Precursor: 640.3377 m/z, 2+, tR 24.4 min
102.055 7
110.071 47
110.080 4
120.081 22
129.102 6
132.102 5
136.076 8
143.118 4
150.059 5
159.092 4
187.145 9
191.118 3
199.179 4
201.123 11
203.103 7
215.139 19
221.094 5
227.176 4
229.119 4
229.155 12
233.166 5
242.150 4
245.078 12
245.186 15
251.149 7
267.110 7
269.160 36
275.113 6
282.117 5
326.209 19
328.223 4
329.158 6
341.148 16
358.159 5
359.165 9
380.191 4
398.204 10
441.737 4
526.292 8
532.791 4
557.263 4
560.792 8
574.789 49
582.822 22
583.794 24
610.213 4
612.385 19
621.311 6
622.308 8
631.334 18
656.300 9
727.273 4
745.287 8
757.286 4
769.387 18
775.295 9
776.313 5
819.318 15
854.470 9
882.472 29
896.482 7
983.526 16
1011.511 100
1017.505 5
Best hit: DGRPTEIIEHL [confident]
Modifications: none | Chemical formula: C55H90N16O19 | Backbone bonds with an ion: 8 of 10 | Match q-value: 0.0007 | Protein: FecR family protein (SAMN02745219_00178, A0A1M6AKB5) | Measured neutral mass: 1278.661 Da | Order not fixed by the main ion series: G2-R3, T5-E6
Peak identities: 132.10 -> y1; 269.16 -> y2; 398.20 -> y3; 854.47 -> y7; 582.82 -> y10++; 329.16 -> b3; 656.30 -> b6; 769.39 -> b7; 882.47 -> b8; 441.74 -> b8++; 1011.51 -> b9; 574.79 -> b10++; 251.15 -> y2-H2O; 380.19 -> y3-H2O; 631.33 -> prec-H2O++; 199.18 -> internal-II-CO; 227.18 -> internal-II; 267.11 -> internal-EH; 102.06 -> E immonium; 110.07 -> H immonium

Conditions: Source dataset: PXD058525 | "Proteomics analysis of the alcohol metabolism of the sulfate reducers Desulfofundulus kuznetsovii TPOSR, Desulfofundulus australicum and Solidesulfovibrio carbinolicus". Sample conditions: organism: Desulfofundulus kuznetsovii; strain: TPOSR; material: cells; genotype: wild type; treatment: electron donor: butanol; dose: 5 mM; medium: sulfate basal medium with cobalt and vitamin B12; time: mid-exponential phase; setting: 55 °C. The protease here was trypsin. Fragmentation: HCD; instrument: Orbitrap Exploris 480.